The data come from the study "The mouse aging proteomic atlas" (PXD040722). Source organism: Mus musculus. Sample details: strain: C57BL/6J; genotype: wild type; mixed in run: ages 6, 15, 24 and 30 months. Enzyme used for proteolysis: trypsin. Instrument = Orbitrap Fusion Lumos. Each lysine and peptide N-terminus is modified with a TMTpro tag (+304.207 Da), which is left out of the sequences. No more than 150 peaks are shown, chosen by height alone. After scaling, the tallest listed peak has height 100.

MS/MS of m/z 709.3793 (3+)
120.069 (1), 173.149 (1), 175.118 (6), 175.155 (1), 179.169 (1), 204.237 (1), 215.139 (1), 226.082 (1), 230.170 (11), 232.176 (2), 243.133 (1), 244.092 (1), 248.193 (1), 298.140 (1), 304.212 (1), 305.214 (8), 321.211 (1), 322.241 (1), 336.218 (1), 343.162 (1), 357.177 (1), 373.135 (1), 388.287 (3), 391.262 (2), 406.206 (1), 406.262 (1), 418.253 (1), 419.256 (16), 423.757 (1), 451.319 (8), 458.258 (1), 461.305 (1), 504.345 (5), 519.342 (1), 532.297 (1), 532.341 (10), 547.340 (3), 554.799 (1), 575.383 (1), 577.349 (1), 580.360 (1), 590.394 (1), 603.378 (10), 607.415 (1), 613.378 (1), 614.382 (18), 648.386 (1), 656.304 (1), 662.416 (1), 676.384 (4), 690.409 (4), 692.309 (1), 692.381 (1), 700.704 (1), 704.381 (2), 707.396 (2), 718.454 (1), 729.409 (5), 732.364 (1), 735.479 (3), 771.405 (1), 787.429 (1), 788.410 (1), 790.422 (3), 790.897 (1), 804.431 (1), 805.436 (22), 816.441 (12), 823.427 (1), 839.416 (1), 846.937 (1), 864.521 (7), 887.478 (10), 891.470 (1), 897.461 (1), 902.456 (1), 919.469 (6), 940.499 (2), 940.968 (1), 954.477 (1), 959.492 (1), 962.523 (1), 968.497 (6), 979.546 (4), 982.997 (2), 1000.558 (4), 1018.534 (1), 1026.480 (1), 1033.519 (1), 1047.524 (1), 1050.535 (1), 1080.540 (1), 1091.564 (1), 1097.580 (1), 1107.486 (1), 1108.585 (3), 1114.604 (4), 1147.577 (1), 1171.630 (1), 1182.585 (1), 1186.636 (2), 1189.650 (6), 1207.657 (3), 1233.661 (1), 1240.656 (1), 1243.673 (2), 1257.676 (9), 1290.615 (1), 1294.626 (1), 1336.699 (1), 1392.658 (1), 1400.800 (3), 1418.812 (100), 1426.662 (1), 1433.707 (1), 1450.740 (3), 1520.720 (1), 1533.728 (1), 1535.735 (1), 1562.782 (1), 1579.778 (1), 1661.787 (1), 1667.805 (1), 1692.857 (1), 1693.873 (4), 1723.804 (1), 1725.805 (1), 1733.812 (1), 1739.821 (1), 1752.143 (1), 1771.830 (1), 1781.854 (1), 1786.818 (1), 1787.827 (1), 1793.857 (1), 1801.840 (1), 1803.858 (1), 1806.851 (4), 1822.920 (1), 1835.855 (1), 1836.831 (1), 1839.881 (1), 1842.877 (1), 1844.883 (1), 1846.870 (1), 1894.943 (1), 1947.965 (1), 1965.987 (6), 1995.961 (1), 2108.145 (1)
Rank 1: ELENEVEN(deam)EQKR
Confidence: 99%
Mods: deamidation on N8 | Calculated monoisotopic mass: 2125.1148 Da | Error: +0.6 ppm | Share of listed intensity explained: 18%
Peak assignments: y1 at 175.118, y2 at 607.415, y2^2 at 304.212, y3 at 735.479, y4 at 864.521, y5 at 979.546, y6 at 1108.585, y6^2 at 554.799, y7 at 1207.657, y8 at 1336.699, y9 at 1450.740, y10 at 1579.778, y11 at 1692.857, y11^2 at 846.937, b2 at 547.340, b3 at 676.384, b4 at 790.422, b5 at 919.469, b6 at 1018.534, b7 at 1147.577, y2-NH3 at 590.394, y3-NH3 at 718.454, y4-H2O^2 at 423.757, y5-NH3 at 962.523, y6-NH3 at 1091.564, y7-H2O at 1189.650, y9-NH3 at 1433.707, a1 at 406.262, a2 at 519.342, a3 at 648.386, a5 at 891.470, tag ion at 305.214